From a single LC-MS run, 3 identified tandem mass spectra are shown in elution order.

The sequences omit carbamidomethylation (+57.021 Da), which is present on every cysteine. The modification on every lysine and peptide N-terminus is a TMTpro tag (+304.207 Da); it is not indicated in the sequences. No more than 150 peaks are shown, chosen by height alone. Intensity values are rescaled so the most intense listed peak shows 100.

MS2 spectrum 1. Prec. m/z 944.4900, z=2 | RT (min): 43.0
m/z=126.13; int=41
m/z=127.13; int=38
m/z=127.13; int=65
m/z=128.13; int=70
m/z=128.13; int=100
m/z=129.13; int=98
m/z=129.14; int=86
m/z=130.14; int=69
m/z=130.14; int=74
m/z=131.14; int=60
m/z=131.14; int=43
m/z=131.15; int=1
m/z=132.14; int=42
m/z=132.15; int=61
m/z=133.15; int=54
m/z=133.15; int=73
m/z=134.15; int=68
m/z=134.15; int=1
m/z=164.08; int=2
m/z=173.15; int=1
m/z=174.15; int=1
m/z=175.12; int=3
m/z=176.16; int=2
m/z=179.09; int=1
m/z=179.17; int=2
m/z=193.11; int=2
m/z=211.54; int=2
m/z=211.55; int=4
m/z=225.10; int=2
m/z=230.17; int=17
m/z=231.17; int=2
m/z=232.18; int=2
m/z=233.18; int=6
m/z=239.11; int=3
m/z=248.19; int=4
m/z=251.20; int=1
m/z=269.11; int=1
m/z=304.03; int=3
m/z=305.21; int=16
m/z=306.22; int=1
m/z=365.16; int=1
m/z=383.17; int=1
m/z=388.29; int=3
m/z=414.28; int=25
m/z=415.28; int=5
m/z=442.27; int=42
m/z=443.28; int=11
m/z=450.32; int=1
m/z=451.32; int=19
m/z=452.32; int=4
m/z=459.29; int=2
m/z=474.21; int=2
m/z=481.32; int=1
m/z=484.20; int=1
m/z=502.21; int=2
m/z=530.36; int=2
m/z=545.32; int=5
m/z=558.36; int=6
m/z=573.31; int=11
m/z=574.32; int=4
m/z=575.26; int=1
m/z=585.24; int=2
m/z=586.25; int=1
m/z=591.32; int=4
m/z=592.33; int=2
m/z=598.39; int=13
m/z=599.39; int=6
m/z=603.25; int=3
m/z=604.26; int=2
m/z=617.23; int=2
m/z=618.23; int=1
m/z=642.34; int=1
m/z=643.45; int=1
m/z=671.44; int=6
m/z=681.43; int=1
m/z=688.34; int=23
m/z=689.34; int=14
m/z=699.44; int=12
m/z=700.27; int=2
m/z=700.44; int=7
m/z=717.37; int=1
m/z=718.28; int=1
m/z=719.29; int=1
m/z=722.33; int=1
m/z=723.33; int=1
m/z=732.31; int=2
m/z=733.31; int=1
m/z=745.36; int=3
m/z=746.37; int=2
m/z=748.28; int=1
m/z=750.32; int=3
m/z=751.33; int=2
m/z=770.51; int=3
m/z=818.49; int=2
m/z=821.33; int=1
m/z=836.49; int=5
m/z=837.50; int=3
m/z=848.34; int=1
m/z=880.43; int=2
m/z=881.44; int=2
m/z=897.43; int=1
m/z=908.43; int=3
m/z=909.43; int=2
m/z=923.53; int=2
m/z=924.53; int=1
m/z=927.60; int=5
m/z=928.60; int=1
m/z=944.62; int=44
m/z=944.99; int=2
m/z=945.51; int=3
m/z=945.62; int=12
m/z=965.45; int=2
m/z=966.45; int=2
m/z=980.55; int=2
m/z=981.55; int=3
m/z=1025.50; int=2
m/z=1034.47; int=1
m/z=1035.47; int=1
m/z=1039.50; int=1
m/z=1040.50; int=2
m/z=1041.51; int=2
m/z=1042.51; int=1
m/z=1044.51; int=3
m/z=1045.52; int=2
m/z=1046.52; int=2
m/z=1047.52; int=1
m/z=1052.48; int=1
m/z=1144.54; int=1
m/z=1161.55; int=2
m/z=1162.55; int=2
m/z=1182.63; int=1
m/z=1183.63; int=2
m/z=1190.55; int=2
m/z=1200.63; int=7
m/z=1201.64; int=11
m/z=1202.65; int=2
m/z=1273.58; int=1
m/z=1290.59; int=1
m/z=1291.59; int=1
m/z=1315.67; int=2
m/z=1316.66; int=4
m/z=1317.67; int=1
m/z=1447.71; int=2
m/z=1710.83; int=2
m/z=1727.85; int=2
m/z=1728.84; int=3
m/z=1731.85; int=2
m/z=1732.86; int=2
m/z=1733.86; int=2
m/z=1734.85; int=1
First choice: HMN(deam)GYGSHTFK, 99%
Mods: deamidation on N3
Formula: C72[13C]14H128N18[15N]4O23S
Precursor mass error: +3.2 ppm
Matched intensity: 84%
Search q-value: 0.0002
Measured neutral mass: 1886.965 Da
Peak assignments:
ion	m/z
reporter ion	128.13
reporter ion	129.13
reporter ion	129.14
reporter ion	130.14
reporter ion	133.15
reporter ion	128.13
reporter ion	130.14
reporter ion	134.15
reporter ion	127.13
reporter ion	132.15
reporter ion	131.14
reporter ion	133.15
reporter ion	131.14
reporter ion	132.14
b1	442.27
reporter ion	126.13
reporter ion	127.13
a1	414.28
b3	688.34
y1	451.32
cleaved tag	305.21
b3 iso1	689.34
y2	598.39
y3	699.44
b2	573.31
b1 iso1	443.28
y8	1200.63
y3 iso1	700.44
y2 iso1	599.39
a2	545.32
a1 iso1	415.28
y4	836.49
y1 iso1	452.32
b2 iso1	574.32
y4 iso1	837.50
y6 iso1	981.55
b4	745.36
internal-HT	239.11
b5	908.43
a5	880.43
y6	980.55
b5 iso1	909.43
b6 iso1	966.45
b6	965.45
internal-SH	225.10
y5	923.53
a5 iso1	881.44
b4 iso1	746.37
y9	1315.67
y4-H2O	818.49
reporter ion	131.15
y3-H2O	681.43
y5 iso1	924.53
y8-H2O	1182.63
b7	1052.48
a4	717.37
internal-GSHT	383.17
reporter ion	134.15
b7-H2O	1034.47
b7-H2O iso1	1035.47
b9 iso1	1291.59
cleaved tag iso1	306.22
b9	1290.59

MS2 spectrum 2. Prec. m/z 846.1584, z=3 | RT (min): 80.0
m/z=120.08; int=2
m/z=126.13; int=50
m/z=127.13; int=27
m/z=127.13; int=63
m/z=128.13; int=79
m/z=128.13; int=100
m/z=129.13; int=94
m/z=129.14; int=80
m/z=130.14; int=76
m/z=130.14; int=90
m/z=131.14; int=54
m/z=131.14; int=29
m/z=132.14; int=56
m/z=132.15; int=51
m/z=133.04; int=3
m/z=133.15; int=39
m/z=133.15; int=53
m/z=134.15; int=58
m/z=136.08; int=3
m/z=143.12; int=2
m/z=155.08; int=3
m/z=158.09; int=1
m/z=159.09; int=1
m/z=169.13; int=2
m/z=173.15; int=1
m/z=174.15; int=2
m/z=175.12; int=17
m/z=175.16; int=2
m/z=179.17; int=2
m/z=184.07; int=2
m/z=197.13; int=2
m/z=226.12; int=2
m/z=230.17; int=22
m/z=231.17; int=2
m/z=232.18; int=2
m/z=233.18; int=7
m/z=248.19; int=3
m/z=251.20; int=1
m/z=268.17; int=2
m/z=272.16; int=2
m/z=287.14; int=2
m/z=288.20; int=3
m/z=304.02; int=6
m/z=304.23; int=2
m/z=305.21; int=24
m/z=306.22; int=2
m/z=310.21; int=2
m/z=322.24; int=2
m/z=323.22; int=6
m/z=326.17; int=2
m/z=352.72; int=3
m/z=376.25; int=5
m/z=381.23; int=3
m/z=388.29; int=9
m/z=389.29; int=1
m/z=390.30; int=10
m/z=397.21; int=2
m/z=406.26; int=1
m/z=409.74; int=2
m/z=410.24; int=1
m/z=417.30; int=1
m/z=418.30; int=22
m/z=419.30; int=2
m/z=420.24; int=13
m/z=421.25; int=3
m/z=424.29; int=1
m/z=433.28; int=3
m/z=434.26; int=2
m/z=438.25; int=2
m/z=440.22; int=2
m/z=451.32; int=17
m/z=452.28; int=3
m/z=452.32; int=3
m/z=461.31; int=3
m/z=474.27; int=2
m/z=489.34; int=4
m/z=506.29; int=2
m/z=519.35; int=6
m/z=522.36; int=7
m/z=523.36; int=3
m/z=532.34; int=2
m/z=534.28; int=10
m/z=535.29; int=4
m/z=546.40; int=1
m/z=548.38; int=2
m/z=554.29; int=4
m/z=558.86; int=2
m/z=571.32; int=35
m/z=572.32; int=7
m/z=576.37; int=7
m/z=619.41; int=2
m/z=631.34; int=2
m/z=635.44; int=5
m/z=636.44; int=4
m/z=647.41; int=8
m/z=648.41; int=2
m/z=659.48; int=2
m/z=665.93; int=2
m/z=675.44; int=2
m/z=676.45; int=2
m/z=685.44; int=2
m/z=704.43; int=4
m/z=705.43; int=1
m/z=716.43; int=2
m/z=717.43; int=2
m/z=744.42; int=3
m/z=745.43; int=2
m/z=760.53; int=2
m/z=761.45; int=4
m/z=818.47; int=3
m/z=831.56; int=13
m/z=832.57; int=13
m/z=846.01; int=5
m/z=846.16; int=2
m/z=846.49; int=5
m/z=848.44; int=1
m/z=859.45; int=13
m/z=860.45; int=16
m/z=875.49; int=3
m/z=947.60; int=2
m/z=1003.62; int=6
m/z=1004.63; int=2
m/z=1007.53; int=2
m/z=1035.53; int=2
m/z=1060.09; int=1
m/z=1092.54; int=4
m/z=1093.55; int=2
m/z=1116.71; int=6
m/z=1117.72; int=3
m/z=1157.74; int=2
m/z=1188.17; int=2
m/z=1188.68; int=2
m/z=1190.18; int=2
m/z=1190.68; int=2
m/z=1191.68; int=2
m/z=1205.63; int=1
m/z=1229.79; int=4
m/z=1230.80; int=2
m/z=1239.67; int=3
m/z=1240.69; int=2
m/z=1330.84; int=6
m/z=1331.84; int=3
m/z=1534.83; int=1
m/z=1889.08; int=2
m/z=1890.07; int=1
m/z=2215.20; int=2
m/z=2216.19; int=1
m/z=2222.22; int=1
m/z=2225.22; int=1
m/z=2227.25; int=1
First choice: LTGAGGGGCGITLLKPGLER selected as M+1, 99%
Mods: only the fixed ones
Formula: C98[13C]14H193N27[15N]4O32S
Matched intensity: 79%
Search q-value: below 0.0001
Measured neutral mass: 2535.453 Da (M+1 peak)
Peak assignments:
ion	m/z
reporter ion	128.13
reporter ion	129.13
reporter ion	130.14
reporter ion	129.14
reporter ion	128.13
reporter ion	130.14
reporter ion	127.13
reporter ion	134.15
reporter ion	132.14
reporter ion	131.14
reporter ion	133.15
reporter ion	132.15
reporter ion	126.13
reporter ion	133.15
y5	571.32
reporter ion	131.14
reporter ion	127.13
cleaved tag	305.21
b1	418.30
y1	175.12
a1	390.30
b4	647.41
y5 iso1	572.32
b3	576.37
y6	1003.62
y9	1330.84
b2	519.35
y7	1116.71
y8	1229.79
b10	1092.54
y5-NH3	554.29
b6	761.45
b5	704.43
b8	875.49
y9 iso1	1331.84
imm. C(cam)	133.04
b7	818.47
y7 iso1	1117.72
a3	548.38
a4	619.41
b9	1035.53
internal-PGLE	397.21
y8 iso1	1230.80
y9++	665.93
y6 iso1	1004.63
b4 iso1	648.41
b1 iso1	419.30
internal-TLLK	760.53
b10 iso1	1093.55
cleaved tag iso1	306.22
y4	474.27
internal-PGL	268.17
internal-GIT	272.16
y2-NH3	287.14
a9	1007.53
internal-LLK	659.48
y7++	558.86
y1-NH3	158.09
b11	1205.63
b5 iso1	705.43

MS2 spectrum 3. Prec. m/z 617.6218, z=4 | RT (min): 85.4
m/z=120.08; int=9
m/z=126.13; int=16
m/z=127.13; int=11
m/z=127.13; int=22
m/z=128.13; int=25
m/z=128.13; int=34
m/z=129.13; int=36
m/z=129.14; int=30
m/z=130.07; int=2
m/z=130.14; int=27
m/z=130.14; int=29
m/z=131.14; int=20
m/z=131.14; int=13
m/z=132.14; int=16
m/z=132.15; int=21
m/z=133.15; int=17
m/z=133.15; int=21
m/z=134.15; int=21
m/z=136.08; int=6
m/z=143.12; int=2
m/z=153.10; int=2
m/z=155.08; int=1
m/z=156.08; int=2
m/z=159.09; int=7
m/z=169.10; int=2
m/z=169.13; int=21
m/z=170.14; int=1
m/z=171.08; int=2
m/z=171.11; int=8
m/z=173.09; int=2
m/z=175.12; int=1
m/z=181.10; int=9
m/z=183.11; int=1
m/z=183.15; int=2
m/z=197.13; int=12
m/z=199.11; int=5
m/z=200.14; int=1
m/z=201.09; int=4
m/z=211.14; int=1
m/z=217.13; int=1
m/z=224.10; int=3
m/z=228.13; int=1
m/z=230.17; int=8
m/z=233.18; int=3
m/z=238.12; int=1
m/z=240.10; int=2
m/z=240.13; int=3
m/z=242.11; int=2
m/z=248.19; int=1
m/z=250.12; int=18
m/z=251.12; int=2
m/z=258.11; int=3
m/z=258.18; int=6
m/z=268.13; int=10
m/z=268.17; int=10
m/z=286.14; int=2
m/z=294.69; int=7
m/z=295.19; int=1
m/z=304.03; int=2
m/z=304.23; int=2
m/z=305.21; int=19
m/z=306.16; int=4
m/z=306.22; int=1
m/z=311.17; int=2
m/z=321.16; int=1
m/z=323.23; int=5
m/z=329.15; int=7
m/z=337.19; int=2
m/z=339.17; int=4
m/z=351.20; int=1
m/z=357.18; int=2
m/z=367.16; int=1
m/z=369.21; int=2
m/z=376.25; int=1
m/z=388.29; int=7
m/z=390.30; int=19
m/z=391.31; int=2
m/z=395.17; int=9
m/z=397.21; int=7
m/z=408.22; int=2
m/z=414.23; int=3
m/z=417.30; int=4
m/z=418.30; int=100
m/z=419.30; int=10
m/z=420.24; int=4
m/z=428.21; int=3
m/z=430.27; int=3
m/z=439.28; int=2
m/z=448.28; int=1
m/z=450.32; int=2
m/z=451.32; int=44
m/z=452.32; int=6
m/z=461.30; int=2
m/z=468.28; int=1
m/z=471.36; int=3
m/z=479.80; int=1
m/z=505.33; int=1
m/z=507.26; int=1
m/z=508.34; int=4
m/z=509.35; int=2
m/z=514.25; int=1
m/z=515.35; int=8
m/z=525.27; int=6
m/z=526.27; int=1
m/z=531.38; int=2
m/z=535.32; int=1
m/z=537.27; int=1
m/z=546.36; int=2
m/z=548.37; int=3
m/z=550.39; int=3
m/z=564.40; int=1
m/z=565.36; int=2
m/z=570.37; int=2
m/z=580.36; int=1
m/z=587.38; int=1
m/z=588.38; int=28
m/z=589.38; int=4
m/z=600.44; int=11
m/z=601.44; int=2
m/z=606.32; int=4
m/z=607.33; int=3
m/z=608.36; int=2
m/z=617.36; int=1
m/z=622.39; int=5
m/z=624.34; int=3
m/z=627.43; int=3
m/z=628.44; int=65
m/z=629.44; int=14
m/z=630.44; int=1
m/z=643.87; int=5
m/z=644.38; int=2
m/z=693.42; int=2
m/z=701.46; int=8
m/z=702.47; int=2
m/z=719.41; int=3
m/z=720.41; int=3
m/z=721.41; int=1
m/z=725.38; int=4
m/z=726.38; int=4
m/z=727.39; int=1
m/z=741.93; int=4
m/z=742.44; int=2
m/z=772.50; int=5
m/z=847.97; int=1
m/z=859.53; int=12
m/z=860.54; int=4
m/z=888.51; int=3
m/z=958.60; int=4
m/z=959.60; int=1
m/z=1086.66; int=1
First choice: IPLPTSAPVAEQVSALHK selected as M+1, 99%
Mods: only the fixed ones
Formula: C100[13C]14H190N24[15N]4O31
Matched intensity: 81%
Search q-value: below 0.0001
Measured neutral mass: 2466.458 Da (M+1 peak)
Peak assignments:
ion	m/z
b1	418.30
b3	628.44
y1	451.32
reporter ion	129.13
reporter ion	128.13
reporter ion	129.14
reporter ion	130.14
y2	588.38
reporter ion	130.14
reporter ion	128.13
reporter ion	127.13
reporter ion	134.15
reporter ion	133.15
internal-PV-CO	169.13
reporter ion	132.15
reporter ion	131.14
cleaved tag	305.21
a1	390.30
reporter ion	133.15
reporter ion	132.14
reporter ion	126.13
b3 iso1	629.44
reporter ion	131.14
y5	859.53
internal-PV	197.13
a3	600.44
reporter ion	127.13
internal-PTS-H2O	268.13
internal-APV	268.17
b1 iso1	419.30
internal-PT-H2O	181.10
y3	701.46
b2	515.35
internal-VA	171.11
y2++	294.69
internal-PVAE	397.21
internal-AEQ	329.15
internal-PVAEQ	525.27
y1 iso1	452.32
y9++	643.87
y4	772.50
internal-PT	199.11
internal-EQV-H2O	339.17
y6	958.60
internal-AE	201.09
y11++	741.93
y5 iso1	860.54
y2 iso1	589.38
y5++	430.27
internal-EQ	258.11
internal-VAEQ	428.21
internal-PVAEQV	624.34
internal-AP	169.10
internal-EQ-H2O	240.10
internal-PTS	286.14
y11++ iso1	742.44
y9++ iso1	644.38
internal-PL-CO	183.15
a3 iso1	601.44
internal-EQV	357.18
y3 iso1	702.47
a1 iso1	391.31
y8++	608.36
internal-AE-CO	173.09
internal-VA-CO	143.12
y2-H2O	570.37
b3 iso2	630.44
internal-QV	228.13
y7-NH3++	535.32
y2++ iso1	295.19
y6 iso1	959.60
internal-PL	211.14
y7	1086.66
internal-QV-CO	200.14
cleaved tag iso1	306.22
internal-PVAEQ iso1	526.27
y6++	479.80
internal-PV-CO iso1	170.14

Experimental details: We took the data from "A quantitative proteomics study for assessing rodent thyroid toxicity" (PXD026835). The material is from Rattus norvegicus. Male Wistar rats were fed the direct thyroid toxicant propylthiouracil or the indirect toxicant phenytoin at two doses for 2 or 4 weeks, or 4 weeks plus 2 weeks recovery, with vehicle-diet controls, to study thyroid toxicity by multi-omics. Liver and thyroid proteomes were measured in TMTpro 16-plex mixes, each combining treatment groups, controls and a pooled reference. The runs here are the two fractions of one liver TMT mix. The peptides result from digestion with trypsin. Fragmentation by HCD; spectra measured on Q Exactive HF.